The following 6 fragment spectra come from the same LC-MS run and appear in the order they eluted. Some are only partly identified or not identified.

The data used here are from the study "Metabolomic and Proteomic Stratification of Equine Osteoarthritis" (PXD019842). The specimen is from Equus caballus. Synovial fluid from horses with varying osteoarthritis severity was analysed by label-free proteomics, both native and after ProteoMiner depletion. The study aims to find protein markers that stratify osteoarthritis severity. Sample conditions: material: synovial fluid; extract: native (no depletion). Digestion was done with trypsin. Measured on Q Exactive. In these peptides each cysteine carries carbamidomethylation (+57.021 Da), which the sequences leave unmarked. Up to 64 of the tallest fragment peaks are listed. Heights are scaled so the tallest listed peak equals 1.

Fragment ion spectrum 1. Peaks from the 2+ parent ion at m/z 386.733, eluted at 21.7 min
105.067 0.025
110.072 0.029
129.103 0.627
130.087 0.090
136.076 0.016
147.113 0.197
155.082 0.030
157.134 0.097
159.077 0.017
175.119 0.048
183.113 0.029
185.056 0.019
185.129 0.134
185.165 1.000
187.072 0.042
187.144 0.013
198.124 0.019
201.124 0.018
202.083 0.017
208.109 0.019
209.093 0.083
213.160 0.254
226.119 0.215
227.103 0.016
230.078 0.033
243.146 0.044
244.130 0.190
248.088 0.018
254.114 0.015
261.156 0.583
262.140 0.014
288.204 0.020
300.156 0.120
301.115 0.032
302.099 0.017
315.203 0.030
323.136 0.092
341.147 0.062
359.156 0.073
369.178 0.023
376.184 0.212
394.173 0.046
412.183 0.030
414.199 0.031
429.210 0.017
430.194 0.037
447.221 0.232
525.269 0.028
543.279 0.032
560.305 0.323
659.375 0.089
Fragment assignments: 147.113 y1; 261.156 y2; 376.184 y3; 447.221 y4; 560.305 y5; 659.375 y6; 213.160 b2; 129.103 y1-18; 130.087 y1-17; 243.146 y2-18; 244.130 y2-17; 359.156 y3-17; 429.210 y4-18; 430.194 y4-17; 543.279 y5-17; 185.165 a2; 157.134 int. LA-28; 159.077 int. AD-28; 185.129 int. LA; 187.072 int. AD; 202.083 int. DN-28; 230.078 int. DN; 300.156 int. LAD; 301.115 int. ADN; 414.199 int. LADN
Best candidate: IVLADNK
P(correct): 0.99
Close rivals: nothing close
Monoisotopic mass: 771.4491 Da; Matched intensity: 82%; Order taken from the database: none

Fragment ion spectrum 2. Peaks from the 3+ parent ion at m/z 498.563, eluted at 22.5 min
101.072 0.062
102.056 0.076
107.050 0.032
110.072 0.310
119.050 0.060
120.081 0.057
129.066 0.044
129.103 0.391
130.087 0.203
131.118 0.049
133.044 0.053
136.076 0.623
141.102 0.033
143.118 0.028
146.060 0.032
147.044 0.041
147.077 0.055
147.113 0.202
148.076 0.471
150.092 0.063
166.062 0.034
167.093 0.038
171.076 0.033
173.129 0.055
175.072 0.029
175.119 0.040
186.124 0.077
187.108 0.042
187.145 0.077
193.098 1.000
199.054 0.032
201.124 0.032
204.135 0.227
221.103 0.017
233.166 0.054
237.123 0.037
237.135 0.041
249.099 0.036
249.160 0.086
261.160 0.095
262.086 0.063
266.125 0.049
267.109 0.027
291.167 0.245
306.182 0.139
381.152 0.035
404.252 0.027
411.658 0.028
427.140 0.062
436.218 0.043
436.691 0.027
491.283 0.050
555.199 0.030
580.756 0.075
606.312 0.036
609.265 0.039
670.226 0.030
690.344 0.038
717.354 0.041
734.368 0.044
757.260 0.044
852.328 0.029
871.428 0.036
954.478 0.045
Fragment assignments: -
Best candidate: no peptide assigned

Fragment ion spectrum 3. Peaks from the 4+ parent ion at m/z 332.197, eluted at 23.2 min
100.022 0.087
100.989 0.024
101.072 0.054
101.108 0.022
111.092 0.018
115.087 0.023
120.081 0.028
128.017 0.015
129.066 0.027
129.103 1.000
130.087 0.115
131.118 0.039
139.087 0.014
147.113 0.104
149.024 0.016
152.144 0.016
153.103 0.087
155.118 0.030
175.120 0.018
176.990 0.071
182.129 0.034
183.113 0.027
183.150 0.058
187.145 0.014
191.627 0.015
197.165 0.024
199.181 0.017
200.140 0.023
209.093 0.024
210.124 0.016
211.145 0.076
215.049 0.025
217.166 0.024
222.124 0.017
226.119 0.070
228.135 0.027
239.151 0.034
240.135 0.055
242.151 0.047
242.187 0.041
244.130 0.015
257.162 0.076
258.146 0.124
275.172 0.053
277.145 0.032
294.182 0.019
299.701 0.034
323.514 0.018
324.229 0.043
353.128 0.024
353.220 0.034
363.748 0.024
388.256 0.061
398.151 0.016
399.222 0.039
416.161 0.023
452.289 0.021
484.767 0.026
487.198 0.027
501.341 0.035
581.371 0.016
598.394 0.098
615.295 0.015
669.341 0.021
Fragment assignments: -
Best candidate: none found

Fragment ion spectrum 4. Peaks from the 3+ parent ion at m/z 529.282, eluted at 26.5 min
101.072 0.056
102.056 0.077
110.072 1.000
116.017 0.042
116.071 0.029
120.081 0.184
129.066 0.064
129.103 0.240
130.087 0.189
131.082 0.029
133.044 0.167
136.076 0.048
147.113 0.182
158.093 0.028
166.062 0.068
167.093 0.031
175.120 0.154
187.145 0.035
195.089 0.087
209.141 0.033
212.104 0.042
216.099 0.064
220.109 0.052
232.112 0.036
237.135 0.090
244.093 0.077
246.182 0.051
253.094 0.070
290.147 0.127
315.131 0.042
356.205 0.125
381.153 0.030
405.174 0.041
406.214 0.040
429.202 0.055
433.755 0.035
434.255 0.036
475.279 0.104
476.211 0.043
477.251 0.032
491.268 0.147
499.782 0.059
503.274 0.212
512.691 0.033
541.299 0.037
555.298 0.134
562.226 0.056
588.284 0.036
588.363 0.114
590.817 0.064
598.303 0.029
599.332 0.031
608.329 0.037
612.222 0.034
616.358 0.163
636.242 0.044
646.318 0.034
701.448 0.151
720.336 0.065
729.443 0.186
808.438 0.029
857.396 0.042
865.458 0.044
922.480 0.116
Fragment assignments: 147.113 y1; 246.182 y2; 406.214 y3; 477.251 y4; 720.336 y6; 857.396 y7; 429.202 y7^2; 356.205 b3; 503.274 b4; 616.358 b5; 729.443 b6; 433.755 b7^2; 491.268 b8^2; 555.298 b9^2; 590.817 b10^2; 129.103 y1-18; 130.087 y1-17; 588.284 y5-17; 599.332 b5-17; 475.279 a4; 588.363 a5; 701.448 a6; 216.099 int. DQ-28; 244.093 int. DQ; 253.094 int. HD; 315.131 int. DQA; 381.153 int. HDQ; 101.072 Imm-Q; 110.072 Imm-H; 120.081 Imm-F; 133.044 Imm-C(cam); 434.255 b7^2 isotope
Best candidate: RAQFILHDQACVK
P(correct): 0.99
Close rivals: nothing close
Monoisotopic mass: 1584.8195 Da; Matched intensity: 71%; From protein: Complement C3 (C3, F7BTW7); Order taken from the database: R1-Q3

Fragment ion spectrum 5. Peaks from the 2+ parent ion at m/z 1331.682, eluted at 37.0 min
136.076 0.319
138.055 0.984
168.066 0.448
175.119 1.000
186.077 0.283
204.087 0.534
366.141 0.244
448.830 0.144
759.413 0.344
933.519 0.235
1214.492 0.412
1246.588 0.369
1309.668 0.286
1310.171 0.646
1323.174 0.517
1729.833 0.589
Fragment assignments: 175.119 y1; 759.413 y7; 1246.588 y11; 1729.833 y15; 933.519 b8; 1323.174 precursor-17^2; 136.076 Imm-Y
Best candidate: LTYGQTLRPICLPCTEGTNQALR
P(correct): 0.60
Close rivals: none of these (prob. 0.40)

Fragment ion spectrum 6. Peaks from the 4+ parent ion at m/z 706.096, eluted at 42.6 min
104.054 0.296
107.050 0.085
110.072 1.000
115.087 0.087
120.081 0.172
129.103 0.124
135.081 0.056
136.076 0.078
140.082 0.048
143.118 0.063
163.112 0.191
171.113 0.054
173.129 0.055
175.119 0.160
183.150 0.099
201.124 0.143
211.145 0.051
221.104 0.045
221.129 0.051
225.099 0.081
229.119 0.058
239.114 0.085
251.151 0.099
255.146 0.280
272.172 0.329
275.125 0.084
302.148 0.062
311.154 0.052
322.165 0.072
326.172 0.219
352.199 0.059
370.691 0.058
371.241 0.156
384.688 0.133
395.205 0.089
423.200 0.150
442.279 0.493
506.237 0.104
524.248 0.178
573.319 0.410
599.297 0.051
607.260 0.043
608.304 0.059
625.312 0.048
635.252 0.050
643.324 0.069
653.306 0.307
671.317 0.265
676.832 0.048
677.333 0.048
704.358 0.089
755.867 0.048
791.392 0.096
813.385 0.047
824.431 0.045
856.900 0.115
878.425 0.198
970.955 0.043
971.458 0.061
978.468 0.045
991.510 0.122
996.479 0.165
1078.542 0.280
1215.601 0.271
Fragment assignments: -
Best candidate: no peptide assigned
Seems to contain ions of: GDIHTFPLDLSNSAHHSLSSMMAVPR [z=4] - 175.119 y1; 272.172 y2; 371.241 y3; 423.200 b4; 442.279 y4; 524.248 b5; 573.319 y5; 671.317 b6; 704.358 y6; 791.392 y7; 878.425 y8; 991.510 y9; 996.479 b9; 1078.542 y10; 1215.601 y11